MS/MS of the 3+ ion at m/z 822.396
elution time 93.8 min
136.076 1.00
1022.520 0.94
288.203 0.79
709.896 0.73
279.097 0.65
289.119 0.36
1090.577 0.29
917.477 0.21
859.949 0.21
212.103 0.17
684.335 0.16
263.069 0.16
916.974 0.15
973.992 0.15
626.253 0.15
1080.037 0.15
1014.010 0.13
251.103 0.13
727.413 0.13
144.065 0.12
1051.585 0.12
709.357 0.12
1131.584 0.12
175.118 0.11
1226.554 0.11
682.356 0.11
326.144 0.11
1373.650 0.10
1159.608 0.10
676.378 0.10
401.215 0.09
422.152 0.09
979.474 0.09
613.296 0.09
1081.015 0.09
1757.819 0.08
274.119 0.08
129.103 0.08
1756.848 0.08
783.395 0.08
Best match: (+42.01)-TYDPNNANDPNRPLNPNLDLR (0.99)
Mods: acetylation on the N-terminus | Observed mass: 2464.166 Da
Ion assignments:
y1	175.118
y2	288.203
y6	727.413
y9	1051.585
y12^2+	709.896
y15^2+	859.949
y16^2+	916.974
y17^2+	973.992
y18^2+	1022.520
y19^2+	1080.037
b1	144.065
b3	422.152
y18-NH3^2+	1014.010
b2-H2O	289.119
PN internal	212.103
YD-CO internal	251.103
YD internal	279.097
PNN internal	326.144
PNNAND internal	626.253
Imm-Y	136.076
y16^2+ 13C	917.477

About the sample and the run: Protease for the digest: trypsin. Instrument: Orbitrap Exploris 480 (fragmentation by HCD).